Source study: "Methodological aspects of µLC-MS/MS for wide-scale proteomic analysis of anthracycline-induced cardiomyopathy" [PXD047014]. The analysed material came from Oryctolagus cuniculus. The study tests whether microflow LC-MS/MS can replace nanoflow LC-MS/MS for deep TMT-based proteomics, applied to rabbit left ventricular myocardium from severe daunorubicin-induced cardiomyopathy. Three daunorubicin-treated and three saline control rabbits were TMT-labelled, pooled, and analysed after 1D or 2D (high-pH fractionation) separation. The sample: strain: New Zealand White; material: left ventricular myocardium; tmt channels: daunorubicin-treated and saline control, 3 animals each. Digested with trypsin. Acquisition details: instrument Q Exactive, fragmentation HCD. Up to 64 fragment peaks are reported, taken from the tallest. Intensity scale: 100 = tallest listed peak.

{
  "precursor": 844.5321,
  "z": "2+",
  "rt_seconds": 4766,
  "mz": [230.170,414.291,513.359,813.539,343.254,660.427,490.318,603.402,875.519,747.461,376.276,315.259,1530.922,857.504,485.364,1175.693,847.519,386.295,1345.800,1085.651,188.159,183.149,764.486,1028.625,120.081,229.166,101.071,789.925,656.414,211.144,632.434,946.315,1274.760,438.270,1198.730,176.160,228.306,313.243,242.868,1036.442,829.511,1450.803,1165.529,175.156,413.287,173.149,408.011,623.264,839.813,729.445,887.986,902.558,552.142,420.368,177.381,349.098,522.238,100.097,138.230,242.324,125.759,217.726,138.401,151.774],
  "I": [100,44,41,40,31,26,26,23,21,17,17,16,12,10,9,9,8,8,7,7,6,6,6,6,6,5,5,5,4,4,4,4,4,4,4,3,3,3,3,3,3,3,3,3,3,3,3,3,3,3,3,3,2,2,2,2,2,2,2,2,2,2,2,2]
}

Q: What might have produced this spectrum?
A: [+229.1629]-LAVFSQPIINK[+229.1629] (confidence 99%)

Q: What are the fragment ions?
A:
m/z 101.071: Imm-Q
m/z 120.081: Imm-F
m/z 183.149: internal PI-CO
m/z 211.144: internal PI
m/z 230.170: tag ion
m/z 315.259: a(1)
m/z 343.254: b(1)
m/z 376.276: y(1)
m/z 386.295: a(2)
m/z 414.291: b(2)
m/z 438.270: internal PIIN
m/z 485.364: a(3)
m/z 490.318: y(2)
m/z 513.359: b(3)
m/z 603.402: y(3)
m/z 632.434: a(4)
m/z 660.427: b(4)
m/z 729.445: b(5)-H2O
m/z 747.461: b(5)
m/z 813.539: y(5)
m/z 847.519: a(6)
m/z 857.504: b(6)-H2O
m/z 875.519: b(6)
m/z 1028.625: y(7)
m/z 1085.651: b(8)
m/z 1175.693: y(8)
m/z 1198.730: b(9)
m/z 1274.760: y(9)
m/z 1345.800: y(10)

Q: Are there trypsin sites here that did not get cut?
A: It has none.

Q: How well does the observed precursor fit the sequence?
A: Expected m/z 844.5292; deviation +3.4 ppm.

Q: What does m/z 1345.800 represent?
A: The ion y(10) gives the peak at m/z 1345.800; it corresponds to the last 10 residues (AVFSQPIINK), charge 1+.

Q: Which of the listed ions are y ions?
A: y1, y2, y3, y5, y7, y8, y9 and y10.